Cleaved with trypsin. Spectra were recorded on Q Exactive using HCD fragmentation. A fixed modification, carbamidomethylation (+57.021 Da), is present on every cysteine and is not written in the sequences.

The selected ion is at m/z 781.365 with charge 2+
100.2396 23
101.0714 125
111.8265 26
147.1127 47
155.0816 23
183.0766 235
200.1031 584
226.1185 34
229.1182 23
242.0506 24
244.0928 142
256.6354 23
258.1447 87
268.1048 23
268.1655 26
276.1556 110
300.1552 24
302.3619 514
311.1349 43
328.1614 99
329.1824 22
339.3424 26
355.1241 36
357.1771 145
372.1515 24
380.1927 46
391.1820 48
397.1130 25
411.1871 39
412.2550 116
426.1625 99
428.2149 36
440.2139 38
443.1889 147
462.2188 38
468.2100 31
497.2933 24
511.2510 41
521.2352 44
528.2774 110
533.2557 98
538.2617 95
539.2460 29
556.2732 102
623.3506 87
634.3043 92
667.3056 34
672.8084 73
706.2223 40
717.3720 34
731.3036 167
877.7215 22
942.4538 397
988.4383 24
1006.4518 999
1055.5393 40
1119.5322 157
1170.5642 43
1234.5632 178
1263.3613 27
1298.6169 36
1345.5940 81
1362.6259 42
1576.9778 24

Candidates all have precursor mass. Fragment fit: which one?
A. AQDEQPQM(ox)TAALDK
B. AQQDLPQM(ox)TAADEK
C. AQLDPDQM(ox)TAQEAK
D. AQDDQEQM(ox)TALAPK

AQQDLPQM(ox)TAADEK (B).

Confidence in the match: high
Explained peaks: 101.0714 -> imm. Q; 147.1127 -> y1; 183.0766 -> b2-NH3; 200.1031 -> b2; 226.1185 -> internal PQ; 229.1182 -> internal DL; 244.0928 -> internal QD; 258.1447 -> y2-H2O; 276.1556 -> y2; 311.1349 -> b3-NH3; 328.1614 -> b3; 357.1771 -> internal QDL; 372.1515 -> internal QQD; 391.1820 -> y3; 426.1625 -> b4-NH3; 443.1889 -> b4; 462.2188 -> y4; 528.2774 -> a5; 533.2557 -> y5; 538.2617 -> b5-H2O; 539.2460 -> b5-NH3; 556.2732 -> b5; 634.3043 -> y6; 672.8084 -> y12-H2O 2+; 942.4538 -> y9-CH4SO; 988.4383 -> y9-H2O; 1006.4518 -> y9; 1055.5393 -> y10-CH4SO; 1119.5322 -> y10; 1170.5642 -> y11-CH4SO; 1234.5632 -> y11; 1298.6169 -> y12-CH4SO; 1345.5940 -> y12-NH3; 1362.6259 -> y12